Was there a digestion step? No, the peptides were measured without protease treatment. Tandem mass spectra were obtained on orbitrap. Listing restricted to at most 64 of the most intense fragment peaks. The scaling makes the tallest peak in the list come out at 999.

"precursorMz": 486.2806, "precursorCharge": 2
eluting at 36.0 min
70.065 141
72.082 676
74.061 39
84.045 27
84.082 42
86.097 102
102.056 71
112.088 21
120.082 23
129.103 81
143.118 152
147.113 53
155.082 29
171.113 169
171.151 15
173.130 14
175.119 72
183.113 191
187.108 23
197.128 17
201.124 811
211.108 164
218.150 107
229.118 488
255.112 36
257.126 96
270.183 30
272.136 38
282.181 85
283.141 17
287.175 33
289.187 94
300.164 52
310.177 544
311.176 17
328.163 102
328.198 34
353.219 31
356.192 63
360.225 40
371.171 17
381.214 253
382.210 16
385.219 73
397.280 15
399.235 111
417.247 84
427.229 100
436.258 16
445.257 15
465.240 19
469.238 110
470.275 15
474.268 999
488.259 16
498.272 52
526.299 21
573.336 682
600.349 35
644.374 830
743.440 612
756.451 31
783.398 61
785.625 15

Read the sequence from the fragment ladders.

Converting the precursor at m/z 486.2806 (2+) to neutral mass gives 970.547 Da.

y ladder (C-terminus first), start = water + proton (19.018):
y1 147.113: +128.095 = K
y2 218.150: +71.037 = A
y3 289.187: +71.037 = A
y4 360.225: +71.038 = A
y5 417.247: +57.022 = G
y6 474.268: +57.021 = G
y7 573.336: +99.068 = V
y8 644.374: +71.038 = A
y9 743.440: +99.066 = V
Remainder from the last y ion to MH+: 228.11 = maybe D + L/I, or E + V; order not shown

The steps fix <228.11>VAVGGAAAK, where a mass stands for residues that they leave open.

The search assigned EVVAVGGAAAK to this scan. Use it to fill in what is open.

EV accounts for the 228.11 gap (calc. 228.111).
Whole peptide: calculated 970.545 Da, measured 970.547.

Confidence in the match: 99%
Labelled peaks: imm(V) 72.082, imm(E-H2O) 84.045, imm(K-NH3) 84.082, a1 102.056, y1-H2O 129.103, int VA-CO 143.118, y1 147.113, int VA 171.113, a2 201.124, b2-H2O 211.108, y2 218.150, b2 229.118, int GGAA 257.126, int VVA 270.183, y7++ 287.175, y3 289.187, b3-H2O 310.177, y4 360.225, b4-H2O 381.214, y5 417.247, y6 474.268, y7 573.336, y8 644.374, y9 743.440